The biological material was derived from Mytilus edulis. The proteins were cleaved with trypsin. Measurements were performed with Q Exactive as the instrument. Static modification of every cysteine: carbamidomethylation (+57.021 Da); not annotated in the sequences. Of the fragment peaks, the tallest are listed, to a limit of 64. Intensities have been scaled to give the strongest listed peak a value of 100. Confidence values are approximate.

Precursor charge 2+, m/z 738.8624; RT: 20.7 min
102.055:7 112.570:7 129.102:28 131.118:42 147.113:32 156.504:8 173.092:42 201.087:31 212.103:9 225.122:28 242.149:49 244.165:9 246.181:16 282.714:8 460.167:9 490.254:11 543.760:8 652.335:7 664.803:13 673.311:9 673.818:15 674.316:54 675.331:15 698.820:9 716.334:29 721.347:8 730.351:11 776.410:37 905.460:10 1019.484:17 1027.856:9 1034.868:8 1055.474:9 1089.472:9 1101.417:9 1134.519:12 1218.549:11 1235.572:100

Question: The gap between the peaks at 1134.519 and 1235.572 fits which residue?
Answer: For a gap of 101.053, the match is threonine (T), with residue mass 101.048.

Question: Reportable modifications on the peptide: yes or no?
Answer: Negative.

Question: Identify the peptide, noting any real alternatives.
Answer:
#1 IQTDNESAKDEVK | very strong, 99%

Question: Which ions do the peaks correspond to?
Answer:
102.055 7 imm. E
112.570 7 ?
129.102 28 y1-H2O
131.118 42 ?
147.113 32 y1
156.504 8 ?
173.092 42 ?
201.087 31 ?
212.103 9 ?
225.122 28 b2-NH3
242.149 49 b2
244.165 9 ?
246.181 16 y2
282.714 8 ?
460.167 9 int. TDNE
490.254 11 y4
543.760 8 ?
652.335 7 ?
664.803 13 ?
673.311 9 y12-H2O 2+
673.818 15 y12-NH3 2+
674.316 54 ?
675.331 15 ?
698.820 9 ?
716.334 29 ?
721.347 8 ?
730.351 11 precursor-NH3 2+
776.410 37 y7
905.460 10 y8
1019.484 17 y9
1027.856 9 ?
1034.868 8 ?
1055.474 9 ?
1089.472 9 ?
1101.417 9 ?
1134.519 12 y10
1218.549 11 y11-NH3
1235.572 100 y11

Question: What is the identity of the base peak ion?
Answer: mz=1235.572; ion=y11; description=the last 11 residues (TDNESAKDEVK), charge 1+

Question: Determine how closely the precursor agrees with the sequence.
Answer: The calculated m/z is 738.8625, so the error is -0.1 ppm.